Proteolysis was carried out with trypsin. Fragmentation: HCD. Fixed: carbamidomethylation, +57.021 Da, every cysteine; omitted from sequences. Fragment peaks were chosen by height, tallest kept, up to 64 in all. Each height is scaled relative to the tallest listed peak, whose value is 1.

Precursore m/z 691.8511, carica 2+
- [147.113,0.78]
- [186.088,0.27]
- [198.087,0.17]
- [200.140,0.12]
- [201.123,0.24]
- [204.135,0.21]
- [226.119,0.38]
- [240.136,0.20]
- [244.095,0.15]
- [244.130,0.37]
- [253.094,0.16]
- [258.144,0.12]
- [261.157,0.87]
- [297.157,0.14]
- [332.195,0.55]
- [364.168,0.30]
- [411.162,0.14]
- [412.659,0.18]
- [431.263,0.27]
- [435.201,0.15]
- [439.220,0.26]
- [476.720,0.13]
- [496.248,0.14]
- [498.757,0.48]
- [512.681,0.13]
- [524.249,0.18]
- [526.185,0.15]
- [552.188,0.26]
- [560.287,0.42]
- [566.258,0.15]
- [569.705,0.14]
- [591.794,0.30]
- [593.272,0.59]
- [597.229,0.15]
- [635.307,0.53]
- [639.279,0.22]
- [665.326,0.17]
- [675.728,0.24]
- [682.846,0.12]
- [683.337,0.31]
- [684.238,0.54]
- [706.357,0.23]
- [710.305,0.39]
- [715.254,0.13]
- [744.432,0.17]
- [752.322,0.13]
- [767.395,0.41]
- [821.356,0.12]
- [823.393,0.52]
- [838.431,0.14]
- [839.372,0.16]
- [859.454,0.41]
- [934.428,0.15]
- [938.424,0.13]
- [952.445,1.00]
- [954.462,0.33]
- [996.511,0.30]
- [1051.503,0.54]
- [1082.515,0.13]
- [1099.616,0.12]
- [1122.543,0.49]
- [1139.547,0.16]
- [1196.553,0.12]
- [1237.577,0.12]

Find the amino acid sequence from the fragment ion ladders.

A precursor at m/z 691.8511 with charge 2+ means a neutral mass of 1381.688 Da.

y series | from C-terminus | start H2O + H+ (19.018):
y1 147.113: +128.095 = K
y2 261.157: +114.044 = N
y3 332.195: +71.038 = A
y4 431.263: +99.068 = V
y 744.432: +313.169 = unidentified residues
y 859.454: +115.022 = D
y 996.511: +137.057 = H
From the final y ion to the full peptide (MH+): 386.18 = unidentified residues

Reading the b ions from the N-terminus, with a proton (1.007) as the start:
b2 201.123: +200.116 = a gap that may be L/I + S, or T + V (this step gives no order)
b3 258.144: +57.021 = G
b5 524.249: +266.105 = a gap that may be E + H (this step gives no order)
b6 639.279: +115.030 = D
b7 710.305: +71.026 = A
b8 823.393: +113.088 = L/I
b9 952.445: +129.052 = E
b10 1051.503: +99.058 = V
b11 1122.543: +71.040 = A
Whole peptide (MH+, less water) minus the last b ion: 242.14 = a gap that may be E + L/I, or K + N (this step gives no order)

Given the precursor mass, the b ion at 258.144 and the y ion at 996.511 break bonds that are 129.05 apart: E

The steps fix <200.116>GEHDALEVANK, where a mass stands for residues that they leave open. L is written for L/I.

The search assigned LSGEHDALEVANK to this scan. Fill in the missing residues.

200.116: LS, 200.116 by calculation
Calculated mass 1381.684 Da; observed 1381.688 Da.

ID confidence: 0.99
What each peak is:
147.113 → y1
186.088 → int. AN
201.123 → b2
240.136 → b3-H2O
244.130 → y2-NH3
253.094 → int. HD
258.144 → b3
261.157 → y2
332.195 → y3
411.162 → int. SGEH
431.263 → y4
476.720 → b9 2+
496.248 → a5
498.757 → y9 2+
524.249 → b5
591.794 → y11 2+
635.307 → y12 2+
639.279 → b6
682.846 → precursor-H2O 2+
683.337 → precursor-NH3 2+
710.305 → b7
744.432 → y7
823.393 → b8
859.454 → y8
934.428 → b9-H2O
952.445 → b9
996.511 → y9
1051.503 → b10
1122.543 → b11